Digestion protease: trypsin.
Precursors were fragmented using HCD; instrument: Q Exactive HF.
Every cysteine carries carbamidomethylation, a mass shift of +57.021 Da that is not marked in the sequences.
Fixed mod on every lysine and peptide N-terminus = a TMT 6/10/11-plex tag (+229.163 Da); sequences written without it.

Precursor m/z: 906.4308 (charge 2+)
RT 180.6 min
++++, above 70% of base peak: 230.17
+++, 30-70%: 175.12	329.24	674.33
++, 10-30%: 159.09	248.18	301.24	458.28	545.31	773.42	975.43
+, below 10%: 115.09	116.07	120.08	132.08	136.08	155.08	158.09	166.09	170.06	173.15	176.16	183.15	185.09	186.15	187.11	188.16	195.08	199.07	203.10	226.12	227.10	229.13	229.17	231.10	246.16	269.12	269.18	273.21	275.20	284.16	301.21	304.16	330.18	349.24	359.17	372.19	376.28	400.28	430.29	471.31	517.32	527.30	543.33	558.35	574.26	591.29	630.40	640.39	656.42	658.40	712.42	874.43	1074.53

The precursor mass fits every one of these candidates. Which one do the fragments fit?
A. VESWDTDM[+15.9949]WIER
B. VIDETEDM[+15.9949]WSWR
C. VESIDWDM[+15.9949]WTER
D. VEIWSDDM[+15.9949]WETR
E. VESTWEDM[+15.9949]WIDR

Final answer: C, VESIDWDM[+15.9949]WTER.

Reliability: 0.99
Annotated peaks: 158.09 is y1-NH3; 159.09 is imm. W; 175.12 is y1; 230.17 is whole tag; 301.24 is a1; 304.16 is y2; 329.24 is b1; 430.29 is a2; 458.28 is b2; 517.32 is a3; 527.30 is b3-H2O; 545.31 is b3; 574.26 is y4-NH3; 591.29 is y4; 630.40 is a4; 640.39 is b4-H2O; 658.40 is b4; 674.33 is y5-CH4SO; 773.42 is b5; 874.43 is prec-CH4SO 2+; 975.43 is y7-CH4SO; 1074.53 is b7